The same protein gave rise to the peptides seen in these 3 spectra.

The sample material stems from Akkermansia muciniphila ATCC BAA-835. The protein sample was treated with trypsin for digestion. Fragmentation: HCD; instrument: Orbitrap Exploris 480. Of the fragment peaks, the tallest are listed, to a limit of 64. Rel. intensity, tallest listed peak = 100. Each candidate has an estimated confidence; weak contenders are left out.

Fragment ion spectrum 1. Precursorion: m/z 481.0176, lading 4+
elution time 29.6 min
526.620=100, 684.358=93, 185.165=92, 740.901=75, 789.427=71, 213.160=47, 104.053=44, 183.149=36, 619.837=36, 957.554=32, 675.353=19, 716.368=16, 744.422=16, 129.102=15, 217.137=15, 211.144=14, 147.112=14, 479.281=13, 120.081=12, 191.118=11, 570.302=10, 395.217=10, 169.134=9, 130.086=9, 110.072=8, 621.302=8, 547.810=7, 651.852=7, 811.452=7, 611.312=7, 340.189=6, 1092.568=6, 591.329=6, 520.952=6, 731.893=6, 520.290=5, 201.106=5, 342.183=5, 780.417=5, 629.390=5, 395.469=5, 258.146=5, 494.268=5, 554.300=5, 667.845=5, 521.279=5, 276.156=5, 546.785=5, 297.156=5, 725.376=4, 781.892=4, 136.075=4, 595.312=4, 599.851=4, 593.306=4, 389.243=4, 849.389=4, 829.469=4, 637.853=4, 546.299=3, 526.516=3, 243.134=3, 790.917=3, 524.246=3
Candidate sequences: {"VIMPLEGSHPLRAMLEK": "99%"}
Peak annotations: 147.11 [y1]; 276.16 [y2]; 389.24 [y3]; 957.55 [y8]; 479.28 [y8^2]; 547.81 [y9^2]; 591.33 [y10^2]; 619.84 [y11^2]; 684.36 [y12^2]; 740.90 [y13^2]; 494.27 [y13^3]; 789.43 [y14^2]; 526.62 [y14^3]; 395.22 [y14^4]; 570.30 [y15^3]; 213.16 [b2]; 129.10 [y1-H2O]; 130.09 [y1-NH3]; 258.15 [y2-H2O]; 675.35 [y12-H2O^2]; 731.89 [y13-H2O^2]; 780.42 [y14-H2O^2]; 185.17 [a2]; 183.15 [internal-PL-CO]; 211.14 [internal-PL]; 243.13 [internal-LE]; 340.19 [internal-PLE]; 342.18 [internal-IMP]; 621.30 [internal-PLEGSH]; 104.05 [imm M]; 110.07 [imm H]; 395.47 [y14^4 13C]

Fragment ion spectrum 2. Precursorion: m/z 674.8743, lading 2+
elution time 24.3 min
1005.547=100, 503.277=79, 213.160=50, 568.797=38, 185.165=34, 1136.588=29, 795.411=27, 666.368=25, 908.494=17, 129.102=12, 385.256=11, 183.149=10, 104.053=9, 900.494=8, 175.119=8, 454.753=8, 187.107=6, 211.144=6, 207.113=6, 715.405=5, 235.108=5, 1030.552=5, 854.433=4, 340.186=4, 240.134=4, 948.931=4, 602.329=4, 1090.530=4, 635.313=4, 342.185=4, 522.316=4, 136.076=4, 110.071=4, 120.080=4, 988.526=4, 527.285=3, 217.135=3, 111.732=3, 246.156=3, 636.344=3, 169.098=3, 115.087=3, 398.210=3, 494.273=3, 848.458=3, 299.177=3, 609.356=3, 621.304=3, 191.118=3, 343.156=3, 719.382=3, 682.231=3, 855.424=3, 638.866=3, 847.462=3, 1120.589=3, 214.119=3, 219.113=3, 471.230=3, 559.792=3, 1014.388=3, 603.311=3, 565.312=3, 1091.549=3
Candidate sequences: {"VIMPLEGSHPLR": "99%"}
Peak annotations: 175.12 [y1]; 385.26 [y3]; 522.32 [y4]; 666.37 [y6]; 795.41 [y7]; 398.21 [y7^2]; 908.49 [y8]; 454.75 [y8^2]; 1005.55 [y9]; 503.28 [y9^2]; 1136.59 [y10]; 568.80 [y10^2]; 213.16 [b2]; 988.53 [y9-NH3]; 494.27 [y9-H2O^2]; 559.79 [y10-H2O^2]; 185.17 [a2]; 183.15 [internal-PL-CO]; 211.14 [internal-PL]; 340.19 [internal-PLE]; 342.19 [internal-IMP]; 471.23 [internal-MPLE]; 104.05 [imm M]; 110.07 [imm H]
Probable co-eluting peptide: DVPREEKPAVGQLLNEAR, 3+, precursor 674.36. Ions: 246.16 [y2]; 602.33 [y5]; 715.41 [y6]; 854.43 [b7]; 900.49 [y8]

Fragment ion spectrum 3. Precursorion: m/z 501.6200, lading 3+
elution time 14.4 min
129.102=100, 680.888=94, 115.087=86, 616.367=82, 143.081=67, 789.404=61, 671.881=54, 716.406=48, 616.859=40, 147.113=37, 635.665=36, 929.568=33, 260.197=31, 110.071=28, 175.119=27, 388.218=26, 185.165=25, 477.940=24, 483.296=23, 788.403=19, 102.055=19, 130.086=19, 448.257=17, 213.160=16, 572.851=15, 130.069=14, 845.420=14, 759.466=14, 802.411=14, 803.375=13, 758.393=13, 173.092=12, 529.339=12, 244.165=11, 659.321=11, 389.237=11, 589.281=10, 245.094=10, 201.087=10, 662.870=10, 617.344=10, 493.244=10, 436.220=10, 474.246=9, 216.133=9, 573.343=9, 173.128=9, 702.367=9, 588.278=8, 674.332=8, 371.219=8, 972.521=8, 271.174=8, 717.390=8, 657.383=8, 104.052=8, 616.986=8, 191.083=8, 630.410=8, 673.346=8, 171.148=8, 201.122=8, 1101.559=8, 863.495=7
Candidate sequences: {"AAESSKGIEKIELK": "99%"}
Peak annotations: 147.11 [y1]; 260.20 [y2]; 389.24 [y3]; 759.47 [y6]; 929.57 [y8]; 529.34 [y9^2]; 572.85 [y10^2]; 616.37 [y11^2]; 680.89 [y12^2]; 716.41 [y13^2]; 477.94 [y13^3]; 143.08 [b2]; 129.10 [y1-H2O]; 130.09 [y1-NH3]; 671.88 [y12-H2O^2]; 115.09 [a2]; 173.09 [internal-AE-CO]; 201.09 [internal-AE]; 216.13 [internal-SK]; 102.06 [imm E]

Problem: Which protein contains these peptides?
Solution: OsmC family protein (Amuc_1538, B2ULH2).

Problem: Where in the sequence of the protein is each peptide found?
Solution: AAESSKGIEKIELK (82-95), VIMPLEGSHPLR (96-107), VIMPLEGSHPLRAMLEK (96-112).

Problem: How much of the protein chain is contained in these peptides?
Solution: Coverage: 31 of 136 residues, 23%.